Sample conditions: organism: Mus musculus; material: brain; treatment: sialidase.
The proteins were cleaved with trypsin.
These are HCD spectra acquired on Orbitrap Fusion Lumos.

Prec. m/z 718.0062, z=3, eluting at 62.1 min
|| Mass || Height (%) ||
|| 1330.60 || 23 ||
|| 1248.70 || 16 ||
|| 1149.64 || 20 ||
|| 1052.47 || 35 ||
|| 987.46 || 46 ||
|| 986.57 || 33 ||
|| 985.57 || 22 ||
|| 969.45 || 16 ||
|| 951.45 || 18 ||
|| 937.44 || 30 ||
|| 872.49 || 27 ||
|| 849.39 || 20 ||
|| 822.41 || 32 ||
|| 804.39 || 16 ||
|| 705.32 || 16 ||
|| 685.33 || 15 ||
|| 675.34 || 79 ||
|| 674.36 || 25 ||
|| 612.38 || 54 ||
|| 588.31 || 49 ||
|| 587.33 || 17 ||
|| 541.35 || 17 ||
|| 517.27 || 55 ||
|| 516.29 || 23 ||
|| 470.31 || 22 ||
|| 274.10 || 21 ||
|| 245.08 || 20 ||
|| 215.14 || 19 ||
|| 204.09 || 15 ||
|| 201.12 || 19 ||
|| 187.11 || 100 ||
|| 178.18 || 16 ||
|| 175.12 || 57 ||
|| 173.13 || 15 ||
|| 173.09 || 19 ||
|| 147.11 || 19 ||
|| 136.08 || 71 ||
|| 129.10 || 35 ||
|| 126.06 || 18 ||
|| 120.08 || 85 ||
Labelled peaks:
120.08,F immonium
675.34,y7
175.12,y1
517.27,y5
588.31,y6
987.46,b9
1052.47,y10
822.41,y8
937.44,y9
1330.60,b12
215.14,b2
969.45,y18(2+)
685.33,b6
Possible identities: {"LTGFHETSNIN[Deamidated]DFSAGVAN[Deamidated]R": "99%"}
PTMs: deamidation on N11 and deamidation on N19; Precursor mass error: +4.6 ppm; Explained intensity: 43%; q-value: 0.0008; Precursor neutral mass: 2150.997 Da